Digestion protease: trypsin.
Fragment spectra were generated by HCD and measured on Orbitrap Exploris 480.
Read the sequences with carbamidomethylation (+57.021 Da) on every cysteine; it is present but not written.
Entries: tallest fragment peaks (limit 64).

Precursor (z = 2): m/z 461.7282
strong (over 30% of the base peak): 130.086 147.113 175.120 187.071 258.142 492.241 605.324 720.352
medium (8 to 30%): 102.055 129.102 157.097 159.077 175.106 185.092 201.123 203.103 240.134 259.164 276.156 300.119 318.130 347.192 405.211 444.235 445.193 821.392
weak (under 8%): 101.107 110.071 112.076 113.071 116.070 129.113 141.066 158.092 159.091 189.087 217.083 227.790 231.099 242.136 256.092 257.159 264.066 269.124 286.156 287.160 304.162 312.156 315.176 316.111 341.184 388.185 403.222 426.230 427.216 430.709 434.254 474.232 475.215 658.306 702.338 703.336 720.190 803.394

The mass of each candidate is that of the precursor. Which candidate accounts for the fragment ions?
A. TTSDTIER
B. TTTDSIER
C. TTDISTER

Choice C, TTDISTER. b and y ions matched: 5 for A, 5 for B and 9 for C.

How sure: secure
Fragment annotation: [(720.352, "y6"), (492.241, "y4"), (605.324, "y5"), (175.120, "y1"), (175.106, "a2"), (203.103, "b2"), (185.092, "b2-H2O"), (300.119, "b3-H2O"), (821.392, "y7"), (318.130, "b3"), (201.123, "internal IS"), (102.055, "Imm-E"), (405.211, "y3"), (388.185, "y3-NH3"), (702.338, "y6-H2O"), (475.215, "y4-NH3"), (304.162, "y2"), (217.083, "internal TD"), (231.099, "internal TE"), (803.394, "y7-H2O"), (158.092, "y1-NH3"), (474.232, "y4-H2O"), (129.113, "Imm-R"), (189.087, "internal ST")]